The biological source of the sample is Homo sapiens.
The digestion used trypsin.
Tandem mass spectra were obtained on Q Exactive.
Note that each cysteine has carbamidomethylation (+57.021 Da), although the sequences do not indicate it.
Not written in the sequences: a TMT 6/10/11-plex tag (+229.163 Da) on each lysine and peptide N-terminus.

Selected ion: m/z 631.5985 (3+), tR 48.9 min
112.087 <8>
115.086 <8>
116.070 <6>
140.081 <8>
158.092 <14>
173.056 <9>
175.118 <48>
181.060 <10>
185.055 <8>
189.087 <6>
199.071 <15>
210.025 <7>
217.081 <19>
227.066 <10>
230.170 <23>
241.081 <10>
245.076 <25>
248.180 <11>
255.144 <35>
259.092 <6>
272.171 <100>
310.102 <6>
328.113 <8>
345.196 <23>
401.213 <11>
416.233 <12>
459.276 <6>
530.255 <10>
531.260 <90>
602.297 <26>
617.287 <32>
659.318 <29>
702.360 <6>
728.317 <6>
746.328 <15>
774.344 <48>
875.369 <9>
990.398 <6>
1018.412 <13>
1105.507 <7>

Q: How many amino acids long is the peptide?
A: Length: 15 residues.

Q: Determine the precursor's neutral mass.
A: M = (m/z − 1.00728) × 3 = 1891.774 Da.

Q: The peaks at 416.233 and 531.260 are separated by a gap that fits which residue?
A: The match is aspartate (D): gap 115.027, residue mass 115.027.

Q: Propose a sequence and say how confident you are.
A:
#1 DADAGDEDEESEEPR, 99%

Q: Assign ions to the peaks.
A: {"y2+": 272.171, "b3+": 531.260, "b6+": 774.344, "y1+": 175.118, "y2-NH3+": 255.144, "y5+": 617.287, "b5+": 659.318, "b4+": 602.297, "DE internal": 245.076, "whole tag": 230.170, "b1+": 345.196, "ES internal": 217.081, "y6+": 746.328, "ES-H2O internal": 199.071, "y1-NH3+": 158.092, "b8+": 1018.412, "b2+": 416.233, "y3+": 401.213, "EE-H2O internal": 241.081, "y4+": 530.255, "DE-H2O internal": 227.066, "GD internal": 173.056, "y7+": 875.369, "imm. R-NH3": 112.087, "EE internal": 259.092, "y6-H2O+": 728.317, "y8+": 990.398, "ES-CO internal": 189.087}

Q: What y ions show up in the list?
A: y1, y2, y3, y4, y5, y6, y7 and y8.

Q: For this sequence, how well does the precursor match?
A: The error is -1.1 ppm relative to the theoretical m/z of 631.5992.

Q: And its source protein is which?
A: Opioid growth factor receptor (OGFR, Q9NZT2), residues 35 to 49.